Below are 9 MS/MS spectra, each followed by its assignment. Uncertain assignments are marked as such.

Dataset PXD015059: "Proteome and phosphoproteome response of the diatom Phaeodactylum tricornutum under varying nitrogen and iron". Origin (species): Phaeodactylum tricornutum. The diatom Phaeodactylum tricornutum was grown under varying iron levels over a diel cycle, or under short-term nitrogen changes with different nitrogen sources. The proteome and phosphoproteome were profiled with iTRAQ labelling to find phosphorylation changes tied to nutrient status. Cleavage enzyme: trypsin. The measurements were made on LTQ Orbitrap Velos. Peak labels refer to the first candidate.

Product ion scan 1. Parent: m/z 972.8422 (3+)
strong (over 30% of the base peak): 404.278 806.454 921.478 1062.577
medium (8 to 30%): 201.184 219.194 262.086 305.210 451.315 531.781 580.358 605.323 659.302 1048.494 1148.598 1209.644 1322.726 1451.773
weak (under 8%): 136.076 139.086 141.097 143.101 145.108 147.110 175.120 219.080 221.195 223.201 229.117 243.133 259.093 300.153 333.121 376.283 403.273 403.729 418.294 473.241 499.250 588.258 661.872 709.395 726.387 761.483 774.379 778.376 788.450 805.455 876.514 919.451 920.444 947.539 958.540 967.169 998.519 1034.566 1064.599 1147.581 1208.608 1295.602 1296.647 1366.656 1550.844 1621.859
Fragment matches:
| m/z | ion |
|---|---|
| 451.32 | y1 |
| 580.36 | y2 |
| 709.40 | y3 |
| 806.45 | y4 |
| 403.73 | y4^2 |
| 921.48 | y5 |
| 1034.57 | y6 |
| 1148.60 | y7 |
| 1366.66 | y9 |
| 1208.61 | y18^2 |
| 404.28 | b1 |
| 761.48 | b4 |
| 876.51 | b5 |
| 947.54 | b6 |
| 1062.58 | b7 |
| 1209.64 | b8 |
| 1322.73 | b9 |
| 1451.77 | b10 |
| 1550.84 | b11 |
| 1621.86 | b12 |
| 788.45 | y4-H2O |
| 919.45 | y13-NH3^2 |
| 376.28 | a1 |
| 967.17 | precursor-NH3^3 |
| 219.08 | int. AM(ox) |
| 229.12 | int. LD |
| 243.13 | int. LE |
| 259.09 | int. EE |
| 262.09 | int. M(ox)N |
| 300.15 | int. LDA |
| 333.12 | int. AM(ox)N |
| 473.24 | int. PFLD |
| 659.30 | int. PFLDAD |
| 305.21 | whole tag |
Rank 1: (itraq8)-VPFLDADFLEVAM(ox)NLDPEEK(itraq8) (0.99)
Matched intensity: 75% | Neutral mass: 2915.505 Da

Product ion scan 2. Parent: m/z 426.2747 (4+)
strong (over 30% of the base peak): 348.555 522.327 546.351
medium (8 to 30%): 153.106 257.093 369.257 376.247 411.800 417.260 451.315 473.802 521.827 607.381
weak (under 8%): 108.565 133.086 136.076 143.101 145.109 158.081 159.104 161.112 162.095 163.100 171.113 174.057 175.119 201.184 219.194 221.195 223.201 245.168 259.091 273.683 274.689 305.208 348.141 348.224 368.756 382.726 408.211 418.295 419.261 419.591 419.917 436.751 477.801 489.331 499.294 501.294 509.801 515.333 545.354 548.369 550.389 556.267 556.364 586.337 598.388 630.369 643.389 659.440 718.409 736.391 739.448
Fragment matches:
| m/z | ion |
|---|---|
| 451.32 | y1 |
| 548.37 | y2 |
| 274.69 | y2^2 |
| 417.26 | y4^2 |
| 473.80 | y5^2 |
| 522.33 | y6^2 |
| 348.56 | y6^3 |
| 607.38 | y8^2 |
| 376.25 | b1 |
| 489.33 | b2 |
| 546.35 | b3 |
| 659.44 | b4 |
| 171.11 | int. LG |
Rank 1: (itraq8)-ALGLPLERPK(itraq8) (0.99)
Matched intensity: 55% | Neutral mass: 1701.070 Da

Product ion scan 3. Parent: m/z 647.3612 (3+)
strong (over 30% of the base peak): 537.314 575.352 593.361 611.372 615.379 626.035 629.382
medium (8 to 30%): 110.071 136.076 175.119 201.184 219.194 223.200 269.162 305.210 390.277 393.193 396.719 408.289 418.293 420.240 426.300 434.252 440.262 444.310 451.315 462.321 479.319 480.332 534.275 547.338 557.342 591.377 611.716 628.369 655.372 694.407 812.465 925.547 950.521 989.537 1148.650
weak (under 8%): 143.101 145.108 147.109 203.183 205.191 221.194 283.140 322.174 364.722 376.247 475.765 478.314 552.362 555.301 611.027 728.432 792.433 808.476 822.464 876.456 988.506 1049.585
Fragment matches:
| m/z | ion |
|---|---|
| 451.32 | y1 |
| 655.37 | y3 |
| 792.43 | y4 |
| 396.72 | y4^2 |
| 434.25 | b1 |
| 547.34 | b2 |
| 694.41 | b3 |
| 822.46 | b4 |
| 950.52 | b5 |
| 1049.59 | b6 |
| 1148.65 | b7 |
| 591.38 | y3-CH4SO |
| 728.43 | y4-CH4SO |
| 364.72 | y4-CH4SO^2 |
| 626.04 | precursor-CH4SO^3 |
| 110.07 | immonium H |
| 305.21 | whole tag |
Rank 1: (itraq8)-ELFQQVVHGM(ox)K(itraq8) (0.90)
Matched intensity: 21% | Neutral mass: 1939.062 Da

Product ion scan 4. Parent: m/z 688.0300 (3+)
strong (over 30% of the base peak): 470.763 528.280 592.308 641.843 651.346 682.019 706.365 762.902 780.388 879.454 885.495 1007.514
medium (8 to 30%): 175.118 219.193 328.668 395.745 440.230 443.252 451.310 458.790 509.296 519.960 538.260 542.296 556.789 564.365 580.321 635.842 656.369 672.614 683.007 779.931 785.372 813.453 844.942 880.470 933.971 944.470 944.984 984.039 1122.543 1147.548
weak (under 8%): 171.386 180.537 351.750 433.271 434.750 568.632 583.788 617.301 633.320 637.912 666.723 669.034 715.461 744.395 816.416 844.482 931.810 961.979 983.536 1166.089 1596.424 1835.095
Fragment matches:
| m/z | ion |
|---|---|
| 175.12 | y1 |
| 538.26 | y4 |
| 651.35 | y5 |
| 780.39 | y6 |
| 879.45 | y7 |
| 440.23 | y7^2 |
| 1007.51 | y9 |
| 1122.54 | y10 |
| 470.76 | b5^2 |
| 528.28 | b6^2 |
| 556.79 | b7^2 |
| 592.31 | b8^2 |
| 641.84 | b9^2 |
| 706.37 | b10^2 |
| 762.90 | b11^2 |
| 944.47 | b14^2 |
| 583.79 | b8-NH3^2 |
| 633.32 | b9-NH3^2 |
| 682.02 | precursor-H2O^3 |
Rank 1: (itraq8)-RFNFADGAVELYAER (0.99)
Matched intensity: 57% | Neutral mass: 2061.068 Da

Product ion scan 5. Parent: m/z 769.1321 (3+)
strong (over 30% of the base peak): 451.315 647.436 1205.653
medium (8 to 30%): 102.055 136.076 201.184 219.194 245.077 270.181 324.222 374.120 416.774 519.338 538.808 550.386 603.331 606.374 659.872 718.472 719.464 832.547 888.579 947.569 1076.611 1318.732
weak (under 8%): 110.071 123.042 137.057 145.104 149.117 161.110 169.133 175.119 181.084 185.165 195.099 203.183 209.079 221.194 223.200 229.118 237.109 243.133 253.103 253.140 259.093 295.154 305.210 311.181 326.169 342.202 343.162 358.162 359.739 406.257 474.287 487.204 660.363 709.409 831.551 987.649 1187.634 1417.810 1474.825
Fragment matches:
| m/z | ion |
|---|---|
| 451.32 | y1 |
| 550.39 | y2 |
| 647.44 | y3 |
| 324.22 | y3^2 |
| 718.47 | y4 |
| 359.74 | y4^2 |
| 831.55 | y5 |
| 888.58 | y6 |
| 987.65 | y7 |
| 406.26 | b1 |
| 519.34 | b2 |
| 606.37 | b3 |
| 719.46 | b4 |
| 832.55 | b5 |
| 947.57 | b6 |
| 1076.61 | b7 |
| 1205.65 | b8 |
| 1318.73 | b9 |
| 1417.81 | b10 |
| 1474.83 | b11 |
| 1187.63 | b8-H2O |
| 229.12 | int. LD |
| 243.13 | int. EL |
| 245.08 | int. DE |
| 259.09 | int. EE |
| 270.18 | int. LVG |
| 342.20 | int. LLD |
| 358.16 | int. LDE |
| 374.12 | int. DEE |
| 487.20 | int. LDEE |
| 102.06 | immonium E |
| 305.21 | whole tag |
Rank 1: (itraq8)-TLSLLDEELVGLAPVK(itraq8) (0.99)
Matched intensity: 74% | Neutral mass: 2304.374 Da

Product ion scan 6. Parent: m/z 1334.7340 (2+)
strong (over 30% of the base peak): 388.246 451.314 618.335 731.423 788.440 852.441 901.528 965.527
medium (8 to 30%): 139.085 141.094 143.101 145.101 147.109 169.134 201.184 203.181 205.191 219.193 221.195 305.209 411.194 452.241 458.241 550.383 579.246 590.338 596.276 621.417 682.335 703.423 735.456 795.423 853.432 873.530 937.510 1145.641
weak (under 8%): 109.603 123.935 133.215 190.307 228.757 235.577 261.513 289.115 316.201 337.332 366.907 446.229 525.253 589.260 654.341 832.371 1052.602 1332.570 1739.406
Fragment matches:
| m/z | ion |
|---|---|
| 451.31 | y1 |
| 550.38 | y2 |
| 621.42 | y3 |
| 735.46 | y4 |
| 1145.64 | y9 |
| 937.51 | y16^2 |
| 452.24 | b1 |
| 682.34 | b3 |
| 795.42 | b4 |
| 852.44 | b5 |
| 965.53 | b6 |
| 618.34 | b3-CH4SO |
| 788.44 | b5-CH4SO |
| 654.34 | a3 |
| 411.19 | int. PGANA |
| 305.21 | whole tag |
Rank 1: (itraq8)-M(ox)TEIGIPVFNTPGANANAVK(itraq8) (0.65); or (itraq8)-M(ox)TELGIPVFNTPGANANAVK(itraq8) (0.35)
These differ only by I and L, which have the same mass.
Neutral mass: 2667.453 Da

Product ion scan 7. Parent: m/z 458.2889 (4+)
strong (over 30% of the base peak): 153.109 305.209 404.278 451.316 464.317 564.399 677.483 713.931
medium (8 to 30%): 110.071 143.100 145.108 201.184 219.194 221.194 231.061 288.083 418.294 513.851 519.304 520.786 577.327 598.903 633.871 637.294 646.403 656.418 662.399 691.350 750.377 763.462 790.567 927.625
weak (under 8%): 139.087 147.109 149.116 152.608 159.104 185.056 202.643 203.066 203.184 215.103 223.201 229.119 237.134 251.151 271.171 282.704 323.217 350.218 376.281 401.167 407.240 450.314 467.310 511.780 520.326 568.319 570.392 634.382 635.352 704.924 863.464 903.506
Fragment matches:
| m/z | ion |
|---|---|
| 451.32 | y1 |
| 564.40 | y2 |
| 282.70 | y2^2 |
| 677.48 | y3 |
| 790.57 | y4 |
| 927.63 | y5 |
| 464.32 | y5^2 |
| 513.85 | y6^2 |
| 570.39 | y7^2 |
| 598.90 | y8^2 |
| 656.42 | y9^2 |
| 713.93 | y10^2 |
| 404.28 | b1 |
| 519.30 | b2 |
| 691.35 | b4 |
| 903.51 | b6 |
| 520.79 | b7^2 |
| 577.33 | b8^2 |
| 633.87 | b9^2 |
| 704.92 | y10-H2O^2 |
| 511.78 | b7-H2O^2 |
| 568.32 | b8-H2O^2 |
| 376.28 | a1 |
| 203.07 | int. DD-CO |
| 231.06 | int. DD |
| 237.13 | int. VH |
| 251.15 | int. HL |
| 288.08 | int. DDG |
| 350.22 | int. LVH |
| 401.17 | int. DDGL |
| 407.24 | int. GLVH |
| 110.07 | immonium H |
| 305.21 | whole tag |
Rank 1: (itraq8)-VDDGLVHLLLK(itraq8) (0.99)
Matched intensity: 68% | Neutral mass: 1829.126 Da

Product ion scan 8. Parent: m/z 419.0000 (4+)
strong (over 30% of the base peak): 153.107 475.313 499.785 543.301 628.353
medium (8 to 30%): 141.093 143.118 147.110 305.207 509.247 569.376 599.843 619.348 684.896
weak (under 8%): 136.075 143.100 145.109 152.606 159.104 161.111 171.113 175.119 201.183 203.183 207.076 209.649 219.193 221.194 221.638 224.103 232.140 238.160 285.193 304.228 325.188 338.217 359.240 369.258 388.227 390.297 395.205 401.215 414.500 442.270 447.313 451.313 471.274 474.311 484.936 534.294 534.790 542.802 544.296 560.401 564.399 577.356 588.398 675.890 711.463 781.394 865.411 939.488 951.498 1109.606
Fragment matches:
| m/z | ion |
|---|---|
| 175.12 | y1 |
| 232.14 | y2 |
| 395.21 | y3 |
| 509.25 | y4 |
| 471.27 | y5^2 |
| 499.79 | y6^2 |
| 543.30 | y7^2 |
| 599.84 | y8^2 |
| 628.35 | y9^2 |
| 475.31 | b2 |
| 588.40 | b3 |
| 534.29 | y7-H2O^2 |
| 534.79 | y7-NH3^2 |
| 619.35 | y9-H2O^2 |
| 390.30 | a1 |
| 560.40 | a3 |
| 414.50 | precursor-H2O^4 |
| 143.12 | int. GL-CO |
| 171.11 | int. GL |
| 577.36 | int. SGK(itraq8) |
| 136.08 | immonium Y |
Rank 1: (itraq8)-LGLSGK(itraq8)NYGR (0.90)
Matched intensity: 61% | Neutral mass: 1671.971 Da

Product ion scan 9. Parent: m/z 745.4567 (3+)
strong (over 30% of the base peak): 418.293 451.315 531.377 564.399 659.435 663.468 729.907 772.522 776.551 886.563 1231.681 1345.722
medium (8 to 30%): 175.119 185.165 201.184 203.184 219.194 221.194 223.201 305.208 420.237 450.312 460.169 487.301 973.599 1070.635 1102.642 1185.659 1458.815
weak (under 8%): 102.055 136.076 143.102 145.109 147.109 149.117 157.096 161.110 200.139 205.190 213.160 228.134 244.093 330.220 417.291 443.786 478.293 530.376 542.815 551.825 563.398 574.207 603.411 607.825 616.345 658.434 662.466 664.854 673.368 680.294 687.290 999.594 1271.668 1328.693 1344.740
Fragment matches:
| m/z | ion |
|---|---|
| 451.32 | y1 |
| 564.40 | y2 |
| 663.47 | y3 |
| 776.55 | y4 |
| 418.29 | b1 |
| 531.38 | b2 |
| 659.44 | b3 |
| 772.52 | b4 |
| 886.56 | b5 |
| 973.60 | b6 |
| 1102.64 | b7 |
| 1231.68 | b8 |
| 1345.72 | b9 |
| 1458.82 | b10 |
| 1328.69 | b9-NH3 |
| 185.17 | int. LV-CO |
| 200.14 | int. IN-CO |
| 213.16 | int. LV |
| 228.13 | int. IN |
| 244.09 | int. EN |
| 460.17 | int. NSEE |
| 102.06 | immonium E |
Rank 1: (itraq8)-IIQINSEENILVIK(itraq8) (0.99)
Matched intensity: 64% | Neutral mass: 2233.348 Da